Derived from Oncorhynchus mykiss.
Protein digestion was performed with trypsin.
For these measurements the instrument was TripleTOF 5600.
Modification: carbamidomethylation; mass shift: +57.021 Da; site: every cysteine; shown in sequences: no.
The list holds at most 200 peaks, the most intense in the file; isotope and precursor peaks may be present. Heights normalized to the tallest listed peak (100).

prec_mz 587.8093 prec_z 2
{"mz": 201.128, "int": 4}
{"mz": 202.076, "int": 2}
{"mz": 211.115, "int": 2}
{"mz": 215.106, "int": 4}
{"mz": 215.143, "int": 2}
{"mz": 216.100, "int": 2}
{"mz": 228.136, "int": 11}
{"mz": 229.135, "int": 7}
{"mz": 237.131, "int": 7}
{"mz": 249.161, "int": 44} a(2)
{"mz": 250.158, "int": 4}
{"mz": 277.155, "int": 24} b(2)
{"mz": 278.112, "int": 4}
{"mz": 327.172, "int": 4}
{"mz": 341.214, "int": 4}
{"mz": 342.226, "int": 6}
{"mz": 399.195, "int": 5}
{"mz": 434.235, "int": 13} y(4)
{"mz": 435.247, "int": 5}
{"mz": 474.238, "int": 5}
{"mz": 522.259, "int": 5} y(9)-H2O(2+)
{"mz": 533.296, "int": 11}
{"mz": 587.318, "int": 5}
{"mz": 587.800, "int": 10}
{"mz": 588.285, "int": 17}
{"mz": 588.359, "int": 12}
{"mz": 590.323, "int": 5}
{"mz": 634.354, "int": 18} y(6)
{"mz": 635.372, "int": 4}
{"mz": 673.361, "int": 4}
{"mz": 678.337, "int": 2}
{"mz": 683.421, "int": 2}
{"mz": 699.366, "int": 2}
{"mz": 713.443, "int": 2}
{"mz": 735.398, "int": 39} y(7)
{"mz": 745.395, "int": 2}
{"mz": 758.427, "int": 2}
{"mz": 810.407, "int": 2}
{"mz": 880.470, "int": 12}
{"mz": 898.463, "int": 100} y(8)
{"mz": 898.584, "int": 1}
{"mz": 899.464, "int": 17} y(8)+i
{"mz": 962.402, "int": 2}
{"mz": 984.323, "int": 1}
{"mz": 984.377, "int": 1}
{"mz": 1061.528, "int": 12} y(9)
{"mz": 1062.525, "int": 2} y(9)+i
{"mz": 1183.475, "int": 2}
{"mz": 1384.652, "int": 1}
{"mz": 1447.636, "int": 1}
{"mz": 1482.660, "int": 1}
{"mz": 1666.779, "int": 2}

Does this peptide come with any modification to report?
Modifications to report: none.

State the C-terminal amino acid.
Arginine [R].

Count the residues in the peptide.
It has 10 residues.

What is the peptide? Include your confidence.
- LYYTTVTASR | 99%

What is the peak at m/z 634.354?
m/z 634.354 is y(6): the last 6 residues (TVTASR), charge 1+.

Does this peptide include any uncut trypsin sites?
Zero missed sites.

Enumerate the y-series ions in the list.
y4, y6, y7, y8 and y9.